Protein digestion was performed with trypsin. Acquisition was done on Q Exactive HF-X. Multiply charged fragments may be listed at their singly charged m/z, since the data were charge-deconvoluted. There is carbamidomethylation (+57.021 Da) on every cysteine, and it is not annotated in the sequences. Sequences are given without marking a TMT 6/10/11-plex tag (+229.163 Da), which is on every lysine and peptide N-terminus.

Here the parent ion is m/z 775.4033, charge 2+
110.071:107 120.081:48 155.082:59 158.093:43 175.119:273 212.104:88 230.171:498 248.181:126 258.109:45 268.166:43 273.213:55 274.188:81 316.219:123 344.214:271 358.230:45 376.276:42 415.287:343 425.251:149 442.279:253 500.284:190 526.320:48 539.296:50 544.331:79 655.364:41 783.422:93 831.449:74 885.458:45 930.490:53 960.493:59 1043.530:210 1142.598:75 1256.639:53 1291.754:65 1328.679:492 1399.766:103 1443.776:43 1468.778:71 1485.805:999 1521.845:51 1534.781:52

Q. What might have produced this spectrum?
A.
1. NVM[Oxidation]EQFNPGLR | 99%

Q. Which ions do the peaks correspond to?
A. 120.08: F immonium, 158.09: y1-NH3, 175.12: y1, 230.17: tag ion, 268.17: PGL internal, 316.22: a1, 344.21: b1, 415.29: a2, 425.25: y4-NH3, 442.28: y4, 526.32: b3-CH4SO, 539.30: y5-NH3, 655.36: b4-CH4SO, 783.42: b5-CH4SO, 831.45: y7, 930.49: b6-CH4SO, 960.49: y8, 1043.53: y9-CH4SO, 1142.60: y10-CH4SO

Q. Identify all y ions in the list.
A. y1, y4, y7 and y8.